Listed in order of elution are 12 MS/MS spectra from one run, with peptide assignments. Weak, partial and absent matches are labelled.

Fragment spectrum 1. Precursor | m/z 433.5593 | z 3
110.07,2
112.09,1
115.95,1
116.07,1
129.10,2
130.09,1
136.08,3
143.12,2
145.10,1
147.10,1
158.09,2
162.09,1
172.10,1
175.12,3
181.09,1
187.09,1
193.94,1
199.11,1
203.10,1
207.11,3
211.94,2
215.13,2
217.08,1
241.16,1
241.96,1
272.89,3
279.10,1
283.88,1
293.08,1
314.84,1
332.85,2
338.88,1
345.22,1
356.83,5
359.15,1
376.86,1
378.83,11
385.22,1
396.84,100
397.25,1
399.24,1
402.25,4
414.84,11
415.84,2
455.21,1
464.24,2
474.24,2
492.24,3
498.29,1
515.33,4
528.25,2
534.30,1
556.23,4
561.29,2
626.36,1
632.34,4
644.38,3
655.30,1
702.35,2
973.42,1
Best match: M[Oxidation]RDHVEIGIGR
Reliability: probable, 90%
Backbone bonds with an ion: 5 of 10
From protein: IMP dehydrogenase/GMP reductase (Cgl0604, Q8NSR4)
Protein's organism: Corynebacterium glutamicum
Matched peaks:
y3+ 345.22
y4+ 402.25
y5+ 515.33
y6+ 644.38
b4+ 556.23
b5+ 655.30
y1-NH3+ 158.09
y4-NH3+ 385.22
y6-H2O+ 626.36
imm(H) 110.07

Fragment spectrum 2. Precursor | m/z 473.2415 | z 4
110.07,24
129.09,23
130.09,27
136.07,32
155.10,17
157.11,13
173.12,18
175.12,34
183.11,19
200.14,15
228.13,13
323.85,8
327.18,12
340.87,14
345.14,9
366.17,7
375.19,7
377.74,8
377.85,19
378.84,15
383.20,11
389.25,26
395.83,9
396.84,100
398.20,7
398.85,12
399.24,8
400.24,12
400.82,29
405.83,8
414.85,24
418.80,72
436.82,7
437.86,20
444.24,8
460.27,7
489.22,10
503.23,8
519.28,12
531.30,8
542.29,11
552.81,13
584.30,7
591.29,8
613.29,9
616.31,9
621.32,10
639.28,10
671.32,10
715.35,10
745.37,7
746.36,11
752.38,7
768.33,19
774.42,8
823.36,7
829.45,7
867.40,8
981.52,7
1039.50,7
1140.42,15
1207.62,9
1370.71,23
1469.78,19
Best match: M[Oxidation]TATVEHTREDLTTIR
Reliability: probable, 90%
Backbone bonds with an ion: 4 of 15
From protein: Ribosome-recycling factor (frr, Q8NP03)
Protein's organism: Corynebacterium glutamicum
Matched peaks:
y1+ 175.12
y9++ 552.81
y11+ 1370.71
y12+ 1469.78
y1-H2O+ 157.11
y7-H2O+ 829.45
imm(H) 110.07

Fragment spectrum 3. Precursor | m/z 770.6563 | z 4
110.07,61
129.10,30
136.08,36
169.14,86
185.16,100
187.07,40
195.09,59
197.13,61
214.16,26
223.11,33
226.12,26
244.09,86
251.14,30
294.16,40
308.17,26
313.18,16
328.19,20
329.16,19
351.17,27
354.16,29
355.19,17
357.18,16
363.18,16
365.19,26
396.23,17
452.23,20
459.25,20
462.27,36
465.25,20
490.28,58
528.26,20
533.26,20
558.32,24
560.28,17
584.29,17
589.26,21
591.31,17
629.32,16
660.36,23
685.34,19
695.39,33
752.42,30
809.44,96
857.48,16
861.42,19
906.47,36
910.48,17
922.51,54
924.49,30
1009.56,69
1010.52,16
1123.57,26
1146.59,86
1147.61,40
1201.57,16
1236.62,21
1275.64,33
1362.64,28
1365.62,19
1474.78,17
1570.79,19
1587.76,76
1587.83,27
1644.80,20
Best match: IVDAGIPVVGHIGYTPQSEHSLGGHVVQGR
Reliability: possible, 60%
Matched peaks:
y6+ 695.39
y7+ 752.42
y8+ 809.44
y9+ 922.51
y10+ 1009.56
y12+ 1275.64
b3+ 328.19
y12-H2O++ 629.32
y15-NH3+ 1570.79
b15-H2O+ 1474.78
a2+ 185.16
int(DAG) 244.09
int(GHI) 308.17
int(DAGI) 357.18
int(GHIG) 365.19
imm(H) 110.07
imm(Y) 136.08

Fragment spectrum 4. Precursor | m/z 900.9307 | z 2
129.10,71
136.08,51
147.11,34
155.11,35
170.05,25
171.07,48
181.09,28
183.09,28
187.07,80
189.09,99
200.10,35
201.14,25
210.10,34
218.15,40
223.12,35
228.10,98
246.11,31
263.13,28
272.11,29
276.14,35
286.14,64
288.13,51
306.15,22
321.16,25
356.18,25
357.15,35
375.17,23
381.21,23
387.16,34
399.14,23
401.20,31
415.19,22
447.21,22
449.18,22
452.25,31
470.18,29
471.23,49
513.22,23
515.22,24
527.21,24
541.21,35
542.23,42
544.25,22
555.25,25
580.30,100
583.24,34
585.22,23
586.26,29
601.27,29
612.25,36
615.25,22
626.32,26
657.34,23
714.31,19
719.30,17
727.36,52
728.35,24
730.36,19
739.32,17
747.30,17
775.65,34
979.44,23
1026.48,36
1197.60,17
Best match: STGEVMGLANNFGAAYAK
Reliability: probable, 90%
Backbone bonds with an ion: 8 of 17
From protein: Carbamoyl phosphate synthase large chain (carB, P58939)
Protein's organism: Corynebacterium glutamicum
Matched peaks:
y1+ 147.11
y2+ 218.15
y3+ 381.21
y4+ 452.25
y6+ 580.30
y7+ 727.36
y10+ 1026.48
b2+ 189.09
b2-H2O+ 171.07
imm(Y) 136.08

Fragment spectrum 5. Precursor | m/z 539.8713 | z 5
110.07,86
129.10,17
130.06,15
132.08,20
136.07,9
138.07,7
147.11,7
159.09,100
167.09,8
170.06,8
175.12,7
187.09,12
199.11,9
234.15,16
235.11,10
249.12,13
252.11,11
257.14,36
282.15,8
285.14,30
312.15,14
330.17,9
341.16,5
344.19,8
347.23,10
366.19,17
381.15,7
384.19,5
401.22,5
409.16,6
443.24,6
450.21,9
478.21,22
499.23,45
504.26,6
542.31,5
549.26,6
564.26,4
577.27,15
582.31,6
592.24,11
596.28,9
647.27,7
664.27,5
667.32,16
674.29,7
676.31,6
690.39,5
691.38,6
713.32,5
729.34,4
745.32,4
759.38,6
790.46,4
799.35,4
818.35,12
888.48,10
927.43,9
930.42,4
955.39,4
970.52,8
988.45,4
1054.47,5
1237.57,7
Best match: HFVDPAWPEHNPADGHVVTELISK
Reliability: probable, 90%
Backbone bonds with an ion: 8 of 23
From protein: Uncharacterized protein (Cgl0818, Q8NS61)
Protein's organism: Corynebacterium glutamicum
Matched peaks:
y1+ 147.11
y2+ 234.15
y3+ 347.23
y6+ 690.39
b2+ 285.14
b4+ 499.23
b5+ 596.28
b6+ 667.32
y1-H2O+ 129.10
b3-H2O+ 366.19
a2+ 257.14
int(HN) 252.11
int(VTE) 330.17
int(EHN) 381.15
int(PEHN) 478.21
int(PADGHV) 577.27
imm(H) 110.07
imm(W) 159.09

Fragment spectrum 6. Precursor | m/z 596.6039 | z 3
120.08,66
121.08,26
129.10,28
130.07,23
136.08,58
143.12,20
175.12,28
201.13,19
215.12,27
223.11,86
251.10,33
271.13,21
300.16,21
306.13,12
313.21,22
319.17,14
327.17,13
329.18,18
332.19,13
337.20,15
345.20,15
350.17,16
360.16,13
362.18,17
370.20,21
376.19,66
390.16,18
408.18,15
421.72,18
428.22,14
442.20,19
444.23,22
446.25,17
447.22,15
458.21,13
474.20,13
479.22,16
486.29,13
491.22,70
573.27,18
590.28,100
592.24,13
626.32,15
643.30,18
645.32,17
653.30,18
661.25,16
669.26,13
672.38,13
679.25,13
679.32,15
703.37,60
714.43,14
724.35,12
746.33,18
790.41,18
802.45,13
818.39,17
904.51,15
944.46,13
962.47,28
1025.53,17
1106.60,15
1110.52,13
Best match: SYEGLEFGSDLVDNSR
Reliability: probable, 90%
Backbone bonds with an ion: 7 of 15
From protein: Predicted metalloendopeptidase (Cgl0155, Q8NTZ7)
Protein's organism: Corynebacterium glutamicum
Matched peaks:
y3+ 376.19
y4+ 491.22
y5+ 590.28
y6+ 703.37
y7+ 818.39
y9+ 962.47
b2+ 251.10
y4-NH3+ 474.20
y5-NH3+ 573.27
y9-H2O+ 944.46
a2+ 223.11
int(GLEF) 447.22
imm(F) 120.08
imm(Y) 136.08

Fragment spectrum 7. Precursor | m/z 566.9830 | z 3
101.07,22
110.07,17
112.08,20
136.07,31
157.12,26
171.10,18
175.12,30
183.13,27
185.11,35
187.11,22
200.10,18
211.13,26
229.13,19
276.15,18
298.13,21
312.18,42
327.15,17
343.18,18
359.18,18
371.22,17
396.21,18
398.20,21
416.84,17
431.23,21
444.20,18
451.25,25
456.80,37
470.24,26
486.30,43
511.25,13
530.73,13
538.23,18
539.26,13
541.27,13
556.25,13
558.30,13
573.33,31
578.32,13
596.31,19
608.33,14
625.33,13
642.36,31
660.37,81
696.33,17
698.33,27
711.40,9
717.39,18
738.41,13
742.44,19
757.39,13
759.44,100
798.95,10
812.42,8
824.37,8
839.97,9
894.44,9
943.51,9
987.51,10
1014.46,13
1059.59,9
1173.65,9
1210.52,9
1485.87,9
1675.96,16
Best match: LAQTGGIDAIVSSPLTR
Reliability: probable, 90%
Backbone bonds with an ion: 5 of 16
From protein: Phosphoglycerate mutase/fructose-2,6-bisphosphatase (Cgl2236, Q79VE1)
Protein's organism: Corynebacterium glutamicum
Matched peaks:
y1+ 175.12
y4+ 486.30
y5+ 573.33
y6+ 660.37
y7+ 759.44
b6-NH3+ 511.25
imm(Q) 101.07

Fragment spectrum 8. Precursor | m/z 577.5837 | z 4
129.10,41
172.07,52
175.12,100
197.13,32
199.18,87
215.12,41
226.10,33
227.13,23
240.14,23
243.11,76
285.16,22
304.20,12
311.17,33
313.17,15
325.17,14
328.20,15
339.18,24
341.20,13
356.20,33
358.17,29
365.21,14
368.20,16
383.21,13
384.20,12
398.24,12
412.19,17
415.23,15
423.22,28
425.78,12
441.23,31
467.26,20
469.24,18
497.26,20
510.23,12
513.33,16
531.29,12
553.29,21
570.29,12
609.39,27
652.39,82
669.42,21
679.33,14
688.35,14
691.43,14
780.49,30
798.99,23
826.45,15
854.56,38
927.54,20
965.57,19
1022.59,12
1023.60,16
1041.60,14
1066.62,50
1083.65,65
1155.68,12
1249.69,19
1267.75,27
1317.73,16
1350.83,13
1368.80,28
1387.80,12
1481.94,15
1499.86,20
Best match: LINGAIEDLTAITGQKPQLRR
Reliability: probable, 90%
Backbone bonds with an ion: 7 of 20
From protein: Large ribosomal subunit protein uL5 (rplE, Q8NSZ2)
Protein's organism: Corynebacterium glutamicum
Matched peaks:
y1+ 175.12
y5+ 669.42
y8+++ 328.20
y9+ 1083.65
y11+ 1267.75
y12+ 1368.80
b4+ 398.24
y5-NH3+ 652.39
y6-NH3+ 780.49
y8-NH3+ 965.57
y9-NH3+ 1066.62
a2+ 199.18
int(NGA) 243.11
int(ING) 285.16
int(INGA) 356.20

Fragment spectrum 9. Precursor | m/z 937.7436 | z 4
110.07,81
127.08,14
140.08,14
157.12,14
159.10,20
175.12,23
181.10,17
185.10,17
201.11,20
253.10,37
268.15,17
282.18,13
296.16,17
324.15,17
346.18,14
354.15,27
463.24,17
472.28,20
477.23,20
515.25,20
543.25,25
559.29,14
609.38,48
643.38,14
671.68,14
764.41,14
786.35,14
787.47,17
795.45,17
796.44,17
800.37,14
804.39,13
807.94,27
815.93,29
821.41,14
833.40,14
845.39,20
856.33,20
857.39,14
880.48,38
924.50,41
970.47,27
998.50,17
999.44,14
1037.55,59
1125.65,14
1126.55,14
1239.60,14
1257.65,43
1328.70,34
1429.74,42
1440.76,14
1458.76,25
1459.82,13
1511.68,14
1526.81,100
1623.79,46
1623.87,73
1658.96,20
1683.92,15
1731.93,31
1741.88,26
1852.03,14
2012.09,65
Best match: RQEEYRPLALTTVTTHDLPPTAGYLEGEHIALR
Reliability: probable, 90%
Backbone bonds with an ion: 11 of 32
From protein: 4-alpha-glucanotransferase (Cgl2297, Q8NNA7)
Protein's organism: Corynebacterium glutamicum
Matched peaks:
y5+ 609.38
y7+ 795.45
y8+ 924.50
y11+ 1257.65
y12+ 1328.70
y13+ 1429.74
y14+ 1526.81
y15+ 1623.87
b4+ 543.25
b12+ 1458.76
b15++ 880.48
b6-NH3+ 845.39
b9-NH3+ 1126.55
b12-H2O+ 1440.76
int(PLA) 282.18
imm(H) 110.07

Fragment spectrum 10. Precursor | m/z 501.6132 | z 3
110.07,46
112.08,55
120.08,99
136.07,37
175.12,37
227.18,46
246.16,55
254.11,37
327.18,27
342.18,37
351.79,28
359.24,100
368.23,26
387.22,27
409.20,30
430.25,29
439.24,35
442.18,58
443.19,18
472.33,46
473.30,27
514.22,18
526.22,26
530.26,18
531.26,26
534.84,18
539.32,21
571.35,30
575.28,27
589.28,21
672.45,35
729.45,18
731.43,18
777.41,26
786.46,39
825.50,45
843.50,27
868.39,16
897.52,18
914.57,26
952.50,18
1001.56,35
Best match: AGFLEAAGGGTVLLAR
Reliability: probable, 90%
Backbone bonds with an ion: 7 of 15
From protein: 3-oxoacyl-(Acyl-carrier-protein) synthase (Cgl0836, Q8NS46)
Protein's organism: Corynebacterium glutamicum
Matched peaks:
y1+ 175.12
y2+ 246.16
y3+ 359.24
y4+ 472.33
y6+ 672.45
y7+ 729.45
y9+ 843.50
y9-H2O+ 825.50
y10-NH3+ 897.52
imm(F) 120.08

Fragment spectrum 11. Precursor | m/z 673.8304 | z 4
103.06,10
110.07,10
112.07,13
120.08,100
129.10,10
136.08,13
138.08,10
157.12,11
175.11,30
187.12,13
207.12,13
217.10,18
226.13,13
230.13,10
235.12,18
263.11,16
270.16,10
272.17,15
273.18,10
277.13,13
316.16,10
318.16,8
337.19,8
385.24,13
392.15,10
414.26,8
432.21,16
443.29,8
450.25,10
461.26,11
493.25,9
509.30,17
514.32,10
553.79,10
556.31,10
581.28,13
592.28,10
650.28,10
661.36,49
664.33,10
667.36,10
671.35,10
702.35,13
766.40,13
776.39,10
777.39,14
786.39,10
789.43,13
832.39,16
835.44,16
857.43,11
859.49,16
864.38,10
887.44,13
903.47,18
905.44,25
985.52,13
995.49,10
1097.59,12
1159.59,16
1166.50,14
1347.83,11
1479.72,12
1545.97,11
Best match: AATPHNTKGDLFSSFNVEDFEIPR
Reliability: probable, 90%
Backbone bonds with an ion: 6 of 23
From protein: Predicted membrane components of an uncharacterized iron-regulated ABC-type transporter SufB (Cgl1563, Q8NQ76)
Protein's organism: Corynebacterium glutamicum
Matched peaks:
y2+ 272.17
y5+ 661.36
y6+ 776.39
y7+ 905.44
b6+ 592.28
b11++ 553.79
y7-H2O+ 887.44
imm(H) 110.07
imm(F) 120.08

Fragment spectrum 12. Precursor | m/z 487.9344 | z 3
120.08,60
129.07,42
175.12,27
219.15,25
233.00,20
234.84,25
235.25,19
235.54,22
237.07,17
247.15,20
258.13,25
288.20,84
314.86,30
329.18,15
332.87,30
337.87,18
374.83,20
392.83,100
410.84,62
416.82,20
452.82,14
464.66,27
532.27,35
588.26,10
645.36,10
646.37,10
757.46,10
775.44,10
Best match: FVLDASALIEDLR
Reliability: probable, 90%
Backbone bonds with an ion: 4 of 12
From protein: 5-methyltetrahydropteroyltriglutamate--homocysteine methyltransferase (metE, Q8NRB3)
Protein's organism: Corynebacterium glutamicum
Matched peaks:
y1+ 175.12
y2+ 288.20
y4+ 532.27
y5+ 645.36
y4-NH3++ 258.13
a2+ 219.15
imm(F) 120.08

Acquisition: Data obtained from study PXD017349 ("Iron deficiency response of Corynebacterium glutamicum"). Derived from Corynebacterium glutamicum ATCC 13032. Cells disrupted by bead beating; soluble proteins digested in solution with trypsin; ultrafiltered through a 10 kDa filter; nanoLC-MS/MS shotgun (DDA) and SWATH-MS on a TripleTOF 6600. Conditions of this sample: strain: ATCC 13032; genotype: wild type; material: cells; medium: glucose minimal medium; time: late exponential phase; treatment: regular iron; dose: 36 µM iron. For digestion, trypsin was used. Which instrument? TripleTOF 6600.